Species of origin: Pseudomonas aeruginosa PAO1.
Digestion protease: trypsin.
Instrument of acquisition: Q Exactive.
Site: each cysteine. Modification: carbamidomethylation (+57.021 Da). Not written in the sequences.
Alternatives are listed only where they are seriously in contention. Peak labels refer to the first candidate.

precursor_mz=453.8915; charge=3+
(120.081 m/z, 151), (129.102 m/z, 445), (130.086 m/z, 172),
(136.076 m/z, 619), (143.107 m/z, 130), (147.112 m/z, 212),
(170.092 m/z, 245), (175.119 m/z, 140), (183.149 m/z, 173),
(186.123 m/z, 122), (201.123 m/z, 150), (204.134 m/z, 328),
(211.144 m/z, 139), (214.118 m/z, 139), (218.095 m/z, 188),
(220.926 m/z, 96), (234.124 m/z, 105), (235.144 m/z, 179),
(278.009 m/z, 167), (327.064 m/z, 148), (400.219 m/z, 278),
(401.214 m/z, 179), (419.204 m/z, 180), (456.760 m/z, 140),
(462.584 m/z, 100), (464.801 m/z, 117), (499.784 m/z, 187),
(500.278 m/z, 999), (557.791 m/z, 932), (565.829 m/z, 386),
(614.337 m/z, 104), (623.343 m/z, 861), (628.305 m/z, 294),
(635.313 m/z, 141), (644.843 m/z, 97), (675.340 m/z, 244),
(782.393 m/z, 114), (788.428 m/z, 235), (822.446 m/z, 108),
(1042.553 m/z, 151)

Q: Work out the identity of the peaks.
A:
175.119 y1
218.095 a2
400.219 y6^2
456.760 y7^2
500.278 y8^2
557.791 y9^2

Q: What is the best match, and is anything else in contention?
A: NMDSLANRWPR, 99%

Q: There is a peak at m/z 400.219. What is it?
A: m/z 400.219: y6^2, the last 6 residues (ANRWPR), charge 2+.

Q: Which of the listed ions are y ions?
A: y1, y6, y7, y8 and y9.

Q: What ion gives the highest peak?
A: Assignment for m/z 500.278: y8^2, i.e. the last 8 residues (SLANRWPR), charge 2+.